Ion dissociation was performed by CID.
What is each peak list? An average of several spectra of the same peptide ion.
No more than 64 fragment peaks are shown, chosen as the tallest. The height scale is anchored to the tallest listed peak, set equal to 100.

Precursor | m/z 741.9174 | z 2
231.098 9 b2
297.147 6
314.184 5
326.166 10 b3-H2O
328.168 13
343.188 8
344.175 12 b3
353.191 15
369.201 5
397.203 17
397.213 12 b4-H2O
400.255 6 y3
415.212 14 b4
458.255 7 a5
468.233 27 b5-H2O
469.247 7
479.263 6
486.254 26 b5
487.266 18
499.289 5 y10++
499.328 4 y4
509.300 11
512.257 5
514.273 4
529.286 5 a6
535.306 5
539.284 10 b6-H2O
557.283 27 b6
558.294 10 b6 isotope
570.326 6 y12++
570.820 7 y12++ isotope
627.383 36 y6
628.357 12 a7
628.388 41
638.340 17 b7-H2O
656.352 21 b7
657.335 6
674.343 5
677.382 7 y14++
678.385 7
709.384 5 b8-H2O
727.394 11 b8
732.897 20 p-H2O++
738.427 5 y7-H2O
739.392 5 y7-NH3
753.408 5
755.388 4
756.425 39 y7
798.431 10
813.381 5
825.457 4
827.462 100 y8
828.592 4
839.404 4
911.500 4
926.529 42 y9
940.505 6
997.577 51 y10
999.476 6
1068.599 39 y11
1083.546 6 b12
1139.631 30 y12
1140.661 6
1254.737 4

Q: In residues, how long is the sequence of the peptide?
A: 15 residues long.

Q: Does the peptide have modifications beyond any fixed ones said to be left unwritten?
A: Modifications to report: none.

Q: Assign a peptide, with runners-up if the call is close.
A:
  ETLAAAVAEGAVRPK [0.99]